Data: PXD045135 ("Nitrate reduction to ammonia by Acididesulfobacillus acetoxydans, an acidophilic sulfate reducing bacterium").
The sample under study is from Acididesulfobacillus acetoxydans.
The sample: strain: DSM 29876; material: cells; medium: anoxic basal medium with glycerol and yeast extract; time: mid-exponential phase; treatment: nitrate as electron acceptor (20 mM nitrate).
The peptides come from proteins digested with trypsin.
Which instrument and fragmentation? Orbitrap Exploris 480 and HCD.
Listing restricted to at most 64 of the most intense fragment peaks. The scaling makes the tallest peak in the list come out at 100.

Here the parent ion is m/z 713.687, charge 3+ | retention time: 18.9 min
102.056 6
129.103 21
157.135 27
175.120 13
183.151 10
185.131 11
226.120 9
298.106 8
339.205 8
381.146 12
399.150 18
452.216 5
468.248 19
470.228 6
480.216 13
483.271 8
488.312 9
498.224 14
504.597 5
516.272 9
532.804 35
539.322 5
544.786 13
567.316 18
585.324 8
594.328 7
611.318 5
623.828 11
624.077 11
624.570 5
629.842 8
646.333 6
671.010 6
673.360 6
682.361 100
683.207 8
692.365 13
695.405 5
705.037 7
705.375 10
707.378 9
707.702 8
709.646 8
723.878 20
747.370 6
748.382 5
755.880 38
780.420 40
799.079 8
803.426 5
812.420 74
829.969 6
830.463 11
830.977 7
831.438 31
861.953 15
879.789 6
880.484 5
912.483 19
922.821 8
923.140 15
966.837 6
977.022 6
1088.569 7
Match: EGETVIM[Oxidation]PSDVPHSLEARR
Confidence: probable, 90%
Modifications: oxidation on M7; Molecular formula: C89H147N27O32S; Explained intensity: 48%; Cleavages seen: 8 of 18; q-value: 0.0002; Species: Acididesulfobacillus acetoxydans; Observed mass: 2138.039 Da
Fragment annotation: 175.120 (y1), 483.271 (y8++), 532.804 (y9++), 682.361 (y12++), 755.880 (y13++), 812.420 (y14++), 861.953 (y15++), 912.483 (y16++), 673.360 (y12-H2O++), 723.878 (y13-CH4SO++), 747.370 (y13-NH3++), 780.420 (y14-CH4SO++), 880.484 (y16-CH4SO++), 298.106 (b3-H2O), 399.150 (b4-H2O), 498.224 (b5-H2O), 102.056 (a1)